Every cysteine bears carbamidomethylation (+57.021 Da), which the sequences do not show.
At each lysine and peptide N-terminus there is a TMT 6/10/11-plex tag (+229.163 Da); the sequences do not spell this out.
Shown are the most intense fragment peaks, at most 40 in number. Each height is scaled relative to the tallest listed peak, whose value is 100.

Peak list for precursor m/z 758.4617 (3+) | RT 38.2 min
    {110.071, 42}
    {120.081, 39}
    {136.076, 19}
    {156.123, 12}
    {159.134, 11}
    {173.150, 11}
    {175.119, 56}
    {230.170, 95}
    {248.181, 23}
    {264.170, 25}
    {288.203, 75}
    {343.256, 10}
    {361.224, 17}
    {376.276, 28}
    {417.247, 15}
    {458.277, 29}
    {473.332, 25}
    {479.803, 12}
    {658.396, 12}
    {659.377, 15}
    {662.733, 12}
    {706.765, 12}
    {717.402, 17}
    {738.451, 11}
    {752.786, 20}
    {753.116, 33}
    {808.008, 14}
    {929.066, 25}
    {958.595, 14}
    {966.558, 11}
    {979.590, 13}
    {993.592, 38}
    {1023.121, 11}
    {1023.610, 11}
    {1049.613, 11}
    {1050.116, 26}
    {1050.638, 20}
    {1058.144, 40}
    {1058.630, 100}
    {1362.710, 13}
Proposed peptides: {"LKEEIGKELEELR": "almost certain, 99%"}
Elemental formula: C93[13C]12H180N21[15N]3O30
Mass error: +1.0 ppm
Cleavages seen: 6 of 12
Protein: Apolipoprotein A-IV (APOA4, P06727)
Species: Homo sapiens
Order not fixed by the main ion series: K2-E4, I5-E8, L9-E10
Interpreted peaks: 230.170 is cleaved tag, 288.203 is y(2), 175.119 is y(1), 993.592 is b(11)++, 753.116 is parent-NH3+++ 13C, 1050.116 is b(12)++, 929.066 is b(10)++, 752.786 is parent-NH3+++, 417.247 is y(3), 659.377 is y(5), 808.008 is b(8)++, 958.595 is b(4), 658.396 is y(9)++, 479.803 is b(4)++, 343.256 is b(1)

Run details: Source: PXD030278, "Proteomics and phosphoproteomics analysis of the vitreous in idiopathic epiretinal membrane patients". This sample is of Homo sapiens origin. The study characterizes the vitreous proteome and phosphoproteome of patients with idiopathic epiretinal membrane, compared with patients with idiopathic macular hole as controls, to find fibrosis-related biomarkers and therapeutic targets. Samples were TMT-labelled and pooled, with parallel reaction monitoring used for verification. Vitreous lysed with protease and phosphatase inhibitors, acetone-precipitated, trypsin-digested, TMT-labelled, high-pH RP fractionated into 9 fractions, IMAC phosphopeptide enrichment; nanoLC-MS/MS on Orbitrap Exploris 480 with FAIMS, DDA HCD. Recorded for this sample: material: vitreous humor. Protease for the digest: trypsin. Instrument used: Orbitrap Exploris 480. Fragmentation used: HCD.